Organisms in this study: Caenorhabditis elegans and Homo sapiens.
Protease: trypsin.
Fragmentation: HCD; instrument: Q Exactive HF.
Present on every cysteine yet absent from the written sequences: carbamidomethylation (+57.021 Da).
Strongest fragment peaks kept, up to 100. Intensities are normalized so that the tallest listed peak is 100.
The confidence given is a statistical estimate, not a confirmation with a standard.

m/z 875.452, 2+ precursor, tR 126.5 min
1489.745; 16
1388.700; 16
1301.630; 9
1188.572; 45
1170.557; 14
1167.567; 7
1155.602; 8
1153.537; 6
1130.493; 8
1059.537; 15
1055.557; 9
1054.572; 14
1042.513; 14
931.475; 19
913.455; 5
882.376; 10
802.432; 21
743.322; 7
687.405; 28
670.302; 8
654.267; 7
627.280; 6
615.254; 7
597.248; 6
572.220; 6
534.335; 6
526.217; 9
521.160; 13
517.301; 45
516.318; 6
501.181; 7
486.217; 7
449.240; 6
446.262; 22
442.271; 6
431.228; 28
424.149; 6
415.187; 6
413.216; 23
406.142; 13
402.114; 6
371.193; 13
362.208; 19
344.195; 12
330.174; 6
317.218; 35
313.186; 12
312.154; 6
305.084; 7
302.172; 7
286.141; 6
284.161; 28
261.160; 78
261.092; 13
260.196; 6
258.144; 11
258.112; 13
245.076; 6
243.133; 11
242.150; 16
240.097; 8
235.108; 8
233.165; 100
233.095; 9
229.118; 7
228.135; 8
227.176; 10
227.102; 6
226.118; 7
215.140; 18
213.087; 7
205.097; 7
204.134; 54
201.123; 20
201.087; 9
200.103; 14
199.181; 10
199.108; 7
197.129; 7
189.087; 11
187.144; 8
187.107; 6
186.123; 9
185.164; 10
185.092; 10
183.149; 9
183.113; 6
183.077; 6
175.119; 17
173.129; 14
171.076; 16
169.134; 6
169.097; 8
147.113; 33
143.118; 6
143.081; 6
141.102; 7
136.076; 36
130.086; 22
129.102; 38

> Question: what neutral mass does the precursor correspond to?
Using (m/z − 1.00728) × 2, the mass is 1748.889 Da.

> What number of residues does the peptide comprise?
Number of residues: 16.

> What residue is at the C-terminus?
Lysine (K).

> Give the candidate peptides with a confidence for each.
FLTSIEQEDGIAEIGK
How sure: secure, 99%
Other possibilities: none

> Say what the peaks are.
y1-H2O = 129.102, y1-NH3 = 130.086, y1 = 147.113, TS-H2O internal = 171.076, SI-CO internal = 173.129, AE-H2O internal = 183.077, SI-H2O internal = 183.113, y2-H2O = 186.123, y2-NH3 = 187.107, LT-CO internal = 187.144, TS internal = 189.087, LT-H2O internal = 197.129, AE internal = 201.087, SI internal = 201.123, y2 = 204.134, LT internal = 215.140, a2 = 233.165, GIA internal = 242.150, IE internal = 243.133, ED internal = 245.076, b2 = 261.160, LTS-H2O internal = 284.161, DGI internal = 286.141, LTS internal = 302.172, y3 = 317.218, b3-H2O = 344.195, b3 = 362.208, IEQ internal = 371.193, b4-H2O = 431.228, y4 = 446.262, b4 = 449.240, y5 = 517.301, y7 = 687.405, y8 = 802.432, y9-H2O = 913.455, y9 = 931.475, y10-NH3 = 1042.513, y10 = 1059.537, y11-H2O = 1170.557, y11 = 1188.572, y13 = 1388.700, y14 = 1489.745

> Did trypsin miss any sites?
None present.

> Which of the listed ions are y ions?
y1, y2, y3, y4, y5, y7, y8, y9, y10, y11, y13 and y14.